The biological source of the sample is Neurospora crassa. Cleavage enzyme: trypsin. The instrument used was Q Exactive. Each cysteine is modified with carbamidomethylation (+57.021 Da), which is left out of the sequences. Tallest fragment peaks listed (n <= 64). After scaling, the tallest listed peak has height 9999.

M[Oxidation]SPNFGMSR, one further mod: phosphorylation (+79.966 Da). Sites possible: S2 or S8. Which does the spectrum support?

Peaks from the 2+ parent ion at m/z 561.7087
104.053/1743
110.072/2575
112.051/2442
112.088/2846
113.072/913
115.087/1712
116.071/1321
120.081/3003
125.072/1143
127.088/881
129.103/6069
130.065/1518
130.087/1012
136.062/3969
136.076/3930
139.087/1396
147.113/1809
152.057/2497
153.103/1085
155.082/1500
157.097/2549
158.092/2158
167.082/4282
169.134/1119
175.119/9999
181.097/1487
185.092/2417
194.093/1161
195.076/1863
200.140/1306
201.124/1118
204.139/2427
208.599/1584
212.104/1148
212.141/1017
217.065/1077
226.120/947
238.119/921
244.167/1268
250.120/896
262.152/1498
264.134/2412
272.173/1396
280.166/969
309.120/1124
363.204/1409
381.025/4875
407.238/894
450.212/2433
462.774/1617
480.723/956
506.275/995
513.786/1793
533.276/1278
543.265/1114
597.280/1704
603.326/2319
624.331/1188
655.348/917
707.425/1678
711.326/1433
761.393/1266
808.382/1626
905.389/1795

Agreement with y4 at 450.212, y5 at 597.280 and y7 at 808.382 is found for S2 but not for S8. The location is S2: M[Oxidation]S[Phospho]PNFGMSR.

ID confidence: very high
Fragment assignments:
m/z 104.05: imm(M)
m/z 112.09: imm(R-NH3)
m/z 120.08: imm(F)
m/z 158.09: y1-NH3
m/z 175.12: y1
m/z 217.07: b2-H3PO4
m/z 262.15: y2
m/z 450.21: y4
m/z 597.28: y5
m/z 711.33: y6
m/z 808.38: y7